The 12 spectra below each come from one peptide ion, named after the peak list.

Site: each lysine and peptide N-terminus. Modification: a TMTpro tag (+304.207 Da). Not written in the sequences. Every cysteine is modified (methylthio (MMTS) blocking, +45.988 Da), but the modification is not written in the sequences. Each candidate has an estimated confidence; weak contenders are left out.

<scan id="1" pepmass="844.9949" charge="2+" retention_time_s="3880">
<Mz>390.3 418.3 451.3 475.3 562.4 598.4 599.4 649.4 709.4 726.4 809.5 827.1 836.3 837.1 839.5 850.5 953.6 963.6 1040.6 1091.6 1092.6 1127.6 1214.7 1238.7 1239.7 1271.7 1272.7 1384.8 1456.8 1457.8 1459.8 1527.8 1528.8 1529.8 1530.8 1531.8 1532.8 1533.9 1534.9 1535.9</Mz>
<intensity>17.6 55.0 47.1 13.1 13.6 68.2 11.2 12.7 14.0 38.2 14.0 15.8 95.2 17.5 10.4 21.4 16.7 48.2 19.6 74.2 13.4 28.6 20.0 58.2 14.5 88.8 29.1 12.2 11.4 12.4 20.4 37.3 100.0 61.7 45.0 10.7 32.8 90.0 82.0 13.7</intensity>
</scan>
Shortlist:
* LGSSSNLQFK [confident, 99%]
Marked peaks:
- 836.3: prec-18^2
- 1271.7: y9
- 1091.6: b8
- 598.4: y2
- 1238.7: b9
- 418.3: b1
- 963.6: b7
- 451.3: y1
- 726.4: y3
- 1272.7: y9 isotope
- 1127.6: y7
- 850.5: b6
- 1214.7: y8
- 1040.6: y6
- 390.3: a1
- 953.6: y5
- 1239.7: b9 isotope
- 709.4: y3-17
- 562.4: b3
- 1092.6: b8 isotope
- 475.3: b2
- 649.4: b4
- 599.4: y2 isotope
- 839.5: y4

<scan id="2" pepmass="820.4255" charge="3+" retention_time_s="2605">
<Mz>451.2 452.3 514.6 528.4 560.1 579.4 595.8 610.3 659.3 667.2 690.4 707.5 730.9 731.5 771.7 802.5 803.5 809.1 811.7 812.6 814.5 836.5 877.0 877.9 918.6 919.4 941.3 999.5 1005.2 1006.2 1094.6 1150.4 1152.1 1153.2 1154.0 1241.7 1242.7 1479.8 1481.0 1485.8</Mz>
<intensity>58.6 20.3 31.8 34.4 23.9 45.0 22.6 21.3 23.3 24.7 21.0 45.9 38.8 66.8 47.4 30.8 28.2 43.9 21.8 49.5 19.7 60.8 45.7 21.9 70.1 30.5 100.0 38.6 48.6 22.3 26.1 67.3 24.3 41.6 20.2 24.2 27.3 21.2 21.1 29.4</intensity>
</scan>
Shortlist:
* LTHFDHYNQYEQQK [confident, 99%]
Marked peaks:
- 941.3: b12^2
- 918.6: b5
- 836.5: y4
- 451.2: y1
- 812.6: b10^2
- 1005.2: b13^2
- 771.7: y9^2
- 707.5: y3
- 877.0: b11^2
- 579.4: y2
- 730.9: b9^2
- 999.5: y5
- 528.4: b6^2
- 514.6: y9^3
- 919.4: b5 isotope
- 667.2: b8^2
- 1241.7: y7
- 610.3: b7^2
- 690.4: y3-17
- 452.3: y1 isotope
- 814.5: prec-18^3

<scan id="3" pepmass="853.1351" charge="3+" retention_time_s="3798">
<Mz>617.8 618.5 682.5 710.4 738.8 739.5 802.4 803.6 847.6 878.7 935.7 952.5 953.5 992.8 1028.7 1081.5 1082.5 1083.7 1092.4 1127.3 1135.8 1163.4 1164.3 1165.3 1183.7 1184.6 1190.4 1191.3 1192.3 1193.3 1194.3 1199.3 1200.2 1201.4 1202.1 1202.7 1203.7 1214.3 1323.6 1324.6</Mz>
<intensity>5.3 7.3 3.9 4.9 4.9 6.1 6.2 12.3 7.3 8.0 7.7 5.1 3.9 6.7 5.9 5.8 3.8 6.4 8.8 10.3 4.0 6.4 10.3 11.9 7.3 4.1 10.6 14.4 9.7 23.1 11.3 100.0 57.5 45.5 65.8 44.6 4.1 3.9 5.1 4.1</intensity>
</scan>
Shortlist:
* SGFNLEELEKNNAQSIR [confident, 99%]
Marked peaks:
- 803.6: y11^2
- 1092.4: b14^2
- 878.7: b10^2
- 935.7: b11^2
- 992.8: b12^2
- 802.4: y7
- 1081.5: b7
- 617.8: y8^2
- 952.5: b6
- 1323.6: b9
- 710.4: b4
- 1324.6: b9 isotope
- 1135.8: b15^2
- 953.5: b6 isotope
- 1082.5: b7 isotope

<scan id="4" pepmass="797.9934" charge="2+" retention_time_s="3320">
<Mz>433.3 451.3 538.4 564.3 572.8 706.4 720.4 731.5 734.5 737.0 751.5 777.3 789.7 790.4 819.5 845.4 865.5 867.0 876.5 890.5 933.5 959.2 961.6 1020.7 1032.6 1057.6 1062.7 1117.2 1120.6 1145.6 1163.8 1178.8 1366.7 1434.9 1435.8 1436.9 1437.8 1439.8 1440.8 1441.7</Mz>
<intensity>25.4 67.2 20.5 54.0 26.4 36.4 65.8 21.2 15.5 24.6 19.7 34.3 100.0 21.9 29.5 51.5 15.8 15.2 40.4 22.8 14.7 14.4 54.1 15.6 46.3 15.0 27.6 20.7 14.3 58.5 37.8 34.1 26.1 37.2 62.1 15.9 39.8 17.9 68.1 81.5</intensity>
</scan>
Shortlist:
* LGQQINVSK [probable, 90%]
Marked peaks:
- 451.3: y1
- 731.5: b4
- 538.4: y2
- 751.5: y4
- 734.5: y4-17
- 1057.6: b7
- 1120.6: y7

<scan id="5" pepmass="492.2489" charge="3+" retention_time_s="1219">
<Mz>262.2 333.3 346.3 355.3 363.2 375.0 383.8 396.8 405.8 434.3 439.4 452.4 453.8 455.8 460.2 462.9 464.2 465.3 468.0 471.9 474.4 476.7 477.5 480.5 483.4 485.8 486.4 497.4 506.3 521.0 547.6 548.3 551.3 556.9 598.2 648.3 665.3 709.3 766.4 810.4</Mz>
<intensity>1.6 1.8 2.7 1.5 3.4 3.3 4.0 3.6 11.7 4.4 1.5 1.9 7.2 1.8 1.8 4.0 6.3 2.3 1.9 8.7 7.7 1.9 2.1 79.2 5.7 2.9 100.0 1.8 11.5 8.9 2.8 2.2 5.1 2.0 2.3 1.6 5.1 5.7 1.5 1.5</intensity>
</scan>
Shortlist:
* TSSETNSTTSR [confident, 99%]
Marked peaks:
- 486.4: prec-18^3
- 405.8: b5^2
- 506.3: b7^2
- 453.8: b6-18^2
- 464.2: y4
- 709.3: b4
- 551.3: y5
- 665.3: y6
- 462.9: b6^2
- 383.8: y7^2
- 396.8: b5-18^2
- 363.2: y3
- 598.2: b9-18^2
- 556.9: b8^2

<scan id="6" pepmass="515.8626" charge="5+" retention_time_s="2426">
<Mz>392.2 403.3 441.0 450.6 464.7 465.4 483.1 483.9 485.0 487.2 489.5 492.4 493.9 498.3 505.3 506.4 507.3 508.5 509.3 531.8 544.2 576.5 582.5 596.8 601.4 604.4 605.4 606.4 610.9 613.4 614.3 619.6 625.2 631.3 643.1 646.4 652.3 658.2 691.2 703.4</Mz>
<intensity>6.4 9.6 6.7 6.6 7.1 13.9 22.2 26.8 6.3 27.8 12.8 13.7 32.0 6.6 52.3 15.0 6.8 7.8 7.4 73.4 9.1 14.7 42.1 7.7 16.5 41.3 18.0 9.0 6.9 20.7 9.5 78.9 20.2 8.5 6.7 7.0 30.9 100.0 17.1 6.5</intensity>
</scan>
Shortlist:
* SLVVQHNEHEDQHSLDLDR [confident, 99%]
Marked peaks:
- 658.2: y16^3
- 531.8: b11^3
- 505.3: b2
- 582.5: y14^3
- 604.4: b3
- 613.4: y5-18
- 625.2: y15^3
- 605.4: b3 isotope
- 691.2: y17^3
- 506.4: b2 isotope
- 492.4: y8^2
- 403.3: y3
- 631.3: y5
- 703.4: b4
- 392.2: b1

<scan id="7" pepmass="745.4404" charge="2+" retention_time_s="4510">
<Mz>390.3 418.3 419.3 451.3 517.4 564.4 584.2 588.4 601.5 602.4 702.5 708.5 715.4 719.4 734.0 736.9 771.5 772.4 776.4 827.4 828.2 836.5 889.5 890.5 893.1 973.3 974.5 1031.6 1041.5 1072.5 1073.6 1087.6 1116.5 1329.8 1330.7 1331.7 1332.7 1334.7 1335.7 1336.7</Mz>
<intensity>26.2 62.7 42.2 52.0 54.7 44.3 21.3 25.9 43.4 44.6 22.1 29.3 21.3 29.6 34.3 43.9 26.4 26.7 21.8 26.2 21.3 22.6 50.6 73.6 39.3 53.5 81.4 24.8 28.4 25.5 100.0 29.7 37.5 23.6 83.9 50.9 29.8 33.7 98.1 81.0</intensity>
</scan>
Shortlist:
* LVAMGIPESLR [confident, 99%]
Marked peaks:
- 418.3: b1
- 517.4: b2
- 889.5: b6
- 601.5: y5
- 719.4: b4
- 771.5: y7
- 390.3: a1
- 588.4: b3
- 1072.5: y10
- 776.4: b5
- 584.2: y5-17

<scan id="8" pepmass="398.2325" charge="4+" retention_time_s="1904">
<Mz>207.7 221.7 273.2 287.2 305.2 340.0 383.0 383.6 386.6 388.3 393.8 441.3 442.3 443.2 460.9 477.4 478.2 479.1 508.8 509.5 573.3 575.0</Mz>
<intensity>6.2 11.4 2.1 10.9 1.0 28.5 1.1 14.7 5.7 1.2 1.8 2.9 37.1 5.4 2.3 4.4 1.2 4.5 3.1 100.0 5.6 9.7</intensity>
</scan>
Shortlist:
* HMPERPSK [probable, 95%]
Marked peaks:
- 509.5: y6^2
- 442.3: b1
- 340.0: y6^3
- 383.6: y7^3
- 221.7: b1^2
- 287.2: b2^2
- 575.0: y7^2
- 573.3: b2
- 443.2: b1 isotope
- 460.9: y5^2

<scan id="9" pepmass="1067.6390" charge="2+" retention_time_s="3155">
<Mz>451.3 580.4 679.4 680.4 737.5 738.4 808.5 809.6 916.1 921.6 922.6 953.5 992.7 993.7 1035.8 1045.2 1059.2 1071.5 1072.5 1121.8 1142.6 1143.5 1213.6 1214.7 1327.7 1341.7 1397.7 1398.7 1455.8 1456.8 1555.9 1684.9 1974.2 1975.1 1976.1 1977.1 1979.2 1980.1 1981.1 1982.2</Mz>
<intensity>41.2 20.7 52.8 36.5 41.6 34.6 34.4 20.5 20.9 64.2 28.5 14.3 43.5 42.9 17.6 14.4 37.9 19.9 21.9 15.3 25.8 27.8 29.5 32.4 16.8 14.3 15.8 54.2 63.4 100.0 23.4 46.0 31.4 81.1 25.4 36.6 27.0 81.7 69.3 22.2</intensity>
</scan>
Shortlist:
* KALAAGGYDVEK [confident, 99%]
Marked peaks:
- 921.6: b3
- 1455.8: b9
- 679.4: y3
- 992.7: b4
- 737.5: b1
- 451.3: y1
- 808.5: b2
- 1213.6: y9
- 922.6: b3 isotope
- 1142.6: y8
- 580.4: y2
- 809.6: b2 isotope
- 1071.5: y7
- 1035.8: a5
- 1397.7: y11

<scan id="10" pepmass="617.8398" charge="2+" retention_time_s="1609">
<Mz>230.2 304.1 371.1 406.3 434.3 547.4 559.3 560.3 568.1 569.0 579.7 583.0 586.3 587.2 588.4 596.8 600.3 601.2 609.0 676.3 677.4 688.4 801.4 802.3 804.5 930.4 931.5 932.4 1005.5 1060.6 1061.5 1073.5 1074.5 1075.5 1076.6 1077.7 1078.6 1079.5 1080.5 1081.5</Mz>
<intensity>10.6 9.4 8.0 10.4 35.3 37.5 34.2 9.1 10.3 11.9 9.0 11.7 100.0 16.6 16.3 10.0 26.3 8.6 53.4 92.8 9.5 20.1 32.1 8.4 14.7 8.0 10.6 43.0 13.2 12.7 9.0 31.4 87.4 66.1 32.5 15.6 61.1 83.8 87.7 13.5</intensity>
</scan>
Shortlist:
* EIEQQQR [confident, 99%]
Marked peaks:
- 676.3: b3
- 609.0: prec-18^2
- 932.4: b5
- 547.4: b2
- 434.3: b1
- 559.3: y4
- 801.4: y6
- 688.4: y5
- 804.5: b4
- 1060.6: b6
- 406.3: a1
- 677.4: b3 isotope
- 560.3: y4 isotope
- 1061.5: b6 isotope
- 802.3: y6 isotope

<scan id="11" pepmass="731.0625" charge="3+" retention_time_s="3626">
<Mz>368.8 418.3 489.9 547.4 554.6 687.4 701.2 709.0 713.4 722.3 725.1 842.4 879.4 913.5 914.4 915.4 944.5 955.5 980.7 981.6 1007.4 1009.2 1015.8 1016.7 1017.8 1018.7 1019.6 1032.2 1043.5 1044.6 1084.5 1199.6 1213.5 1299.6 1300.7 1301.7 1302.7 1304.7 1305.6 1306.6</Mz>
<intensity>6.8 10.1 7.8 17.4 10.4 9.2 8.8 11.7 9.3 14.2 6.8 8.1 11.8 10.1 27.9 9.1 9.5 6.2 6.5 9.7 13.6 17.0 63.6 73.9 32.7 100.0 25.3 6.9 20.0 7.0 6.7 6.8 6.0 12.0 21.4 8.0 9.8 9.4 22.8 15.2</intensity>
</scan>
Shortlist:
* ESTGYLEELEKER [probable, 90%]
Marked peaks:
- 1009.2: b12^2
- 879.4: y12^2
- 554.6: y6^2
- 944.5: b11^2
- 842.4: b5
- 489.9: y5^2
- 725.1: prec-18^3
- 368.8: y3^2
- 1084.5: b7
- 955.5: b6
- 1213.5: b8

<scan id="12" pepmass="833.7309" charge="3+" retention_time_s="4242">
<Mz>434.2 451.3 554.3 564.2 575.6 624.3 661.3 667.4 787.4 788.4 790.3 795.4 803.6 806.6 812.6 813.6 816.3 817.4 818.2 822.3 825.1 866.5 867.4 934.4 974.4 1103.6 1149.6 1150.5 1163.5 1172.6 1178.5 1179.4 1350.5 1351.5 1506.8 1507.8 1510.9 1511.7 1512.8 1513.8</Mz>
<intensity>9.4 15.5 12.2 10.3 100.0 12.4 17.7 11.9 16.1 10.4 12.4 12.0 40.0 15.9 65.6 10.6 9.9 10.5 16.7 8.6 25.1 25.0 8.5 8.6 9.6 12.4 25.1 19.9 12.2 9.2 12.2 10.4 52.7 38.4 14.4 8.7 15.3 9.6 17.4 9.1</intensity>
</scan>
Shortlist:
* DGFYM[Oxidation]EDGDPSVAQLLHER [confident, 99%]
Marked peaks:
- 575.6: y10^2
- 1350.5: b9
- 1351.5: b9 isotope
- 1149.6: y10
- 866.5: y7
- 1150.5: y10 isotope
- 661.3: y12^2
- 787.4: b4
- 624.3: b3
- 554.3: y4
- 1178.5: b7
- 1163.5: b18^2
- 795.4: y6
- 667.4: y5
- 817.4: b12^2
- 1179.4: b7 isotope
- 788.4: b4 isotope
- 934.4: b5
- 867.4: y7 isotope

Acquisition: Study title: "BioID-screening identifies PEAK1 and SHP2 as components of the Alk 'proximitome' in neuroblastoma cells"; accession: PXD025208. Sample: Homo sapiens. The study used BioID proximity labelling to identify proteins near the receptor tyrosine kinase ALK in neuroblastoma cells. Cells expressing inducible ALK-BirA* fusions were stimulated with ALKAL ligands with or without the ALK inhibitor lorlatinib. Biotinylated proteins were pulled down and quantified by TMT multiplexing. Sample conditions: strain: neuroblastoma cell line expressing inducible ALK-BirA*; material: cells; extract: streptavidin pull-down of biotinylated proteins. The proteins underwent trypsin digestion. Spectra were acquired by CID fragmentation; the instrument was Orbitrap Fusion Lumos. Low-resolution MS/MS; allow 0.5 m/z on fragment masses.